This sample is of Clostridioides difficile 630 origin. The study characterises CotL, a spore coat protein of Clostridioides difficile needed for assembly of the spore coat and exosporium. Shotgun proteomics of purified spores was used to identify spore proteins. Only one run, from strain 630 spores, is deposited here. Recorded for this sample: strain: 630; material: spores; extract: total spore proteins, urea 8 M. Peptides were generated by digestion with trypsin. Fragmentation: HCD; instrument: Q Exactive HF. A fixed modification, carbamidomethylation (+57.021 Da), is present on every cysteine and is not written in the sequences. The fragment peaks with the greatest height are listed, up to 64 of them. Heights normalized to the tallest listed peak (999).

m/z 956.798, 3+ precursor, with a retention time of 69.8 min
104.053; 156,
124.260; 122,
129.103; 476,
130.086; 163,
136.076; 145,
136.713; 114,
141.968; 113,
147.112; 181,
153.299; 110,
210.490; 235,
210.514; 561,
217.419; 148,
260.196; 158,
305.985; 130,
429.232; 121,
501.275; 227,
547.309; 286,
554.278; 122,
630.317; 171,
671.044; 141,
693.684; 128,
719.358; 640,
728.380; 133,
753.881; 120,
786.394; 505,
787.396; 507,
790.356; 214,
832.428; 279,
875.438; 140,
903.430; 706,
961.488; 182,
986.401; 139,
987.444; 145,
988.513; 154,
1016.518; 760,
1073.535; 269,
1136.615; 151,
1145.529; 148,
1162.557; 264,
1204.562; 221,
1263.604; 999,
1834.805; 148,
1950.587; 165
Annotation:
y1	147.112
y2	260.196
y5	547.309
y7	719.358
y8	832.428
y9	961.488
y11	1162.557
y12	1263.604
b6	630.317
b7	790.356
b8	903.430
b9	1016.518
b10	1073.535
b11	1204.562
y1-H2O	129.103
y1-NH3	130.086
y11-NH3	1145.529
a8	875.438
imm M	104.053
Peptide candidates:
  TRIGSDCIIGMNSSITNSEIGDGTEIK, probability 99%
PTMs: only the fixed ones; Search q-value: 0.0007; From protein: Bifunctional protein GlmU (glmU, Q181B4); Location: 283-309; Protein's organism: Clostridioides difficile; Neutral mass: 2867.372 Da; Order not shown by the fragments: T1-D6, N12-I15, N17-S18, G21-D22, G23-E25